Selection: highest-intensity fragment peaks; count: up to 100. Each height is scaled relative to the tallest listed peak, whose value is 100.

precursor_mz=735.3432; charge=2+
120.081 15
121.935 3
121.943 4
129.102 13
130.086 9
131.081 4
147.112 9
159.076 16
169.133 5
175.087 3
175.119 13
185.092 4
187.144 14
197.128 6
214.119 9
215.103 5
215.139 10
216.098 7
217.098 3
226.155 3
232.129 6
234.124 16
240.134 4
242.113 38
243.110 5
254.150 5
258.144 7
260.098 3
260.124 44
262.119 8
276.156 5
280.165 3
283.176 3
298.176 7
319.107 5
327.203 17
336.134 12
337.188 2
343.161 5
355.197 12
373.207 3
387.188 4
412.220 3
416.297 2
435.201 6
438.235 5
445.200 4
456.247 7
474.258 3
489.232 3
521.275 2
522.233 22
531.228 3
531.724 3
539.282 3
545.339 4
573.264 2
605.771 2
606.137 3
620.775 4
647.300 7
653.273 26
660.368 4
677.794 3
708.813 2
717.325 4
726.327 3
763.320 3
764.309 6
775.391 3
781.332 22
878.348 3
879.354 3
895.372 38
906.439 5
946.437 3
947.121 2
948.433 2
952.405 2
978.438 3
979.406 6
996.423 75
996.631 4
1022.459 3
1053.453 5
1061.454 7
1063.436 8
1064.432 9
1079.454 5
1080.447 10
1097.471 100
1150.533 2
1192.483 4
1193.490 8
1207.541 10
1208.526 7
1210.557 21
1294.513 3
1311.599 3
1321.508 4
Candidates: no peptide assigned

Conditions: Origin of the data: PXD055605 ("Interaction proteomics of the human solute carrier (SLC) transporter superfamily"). Sample organism: Homo sapiens. Conditions of this sample: strain: HEK 293 Jump In T-REx; material: cells; genotype: overexpression of strep-HA-tagged SLC15A3; treatment: doxycycline induction; dose: 1 µg/mL doxycycline; time: 24 h induction; medium: high-glucose DMEM with 10% FBS; extract: StrepTactin affinity purification. Digestion protease: trypsin. For these measurements the instrument was Q Exactive and fragmentation was done by HCD.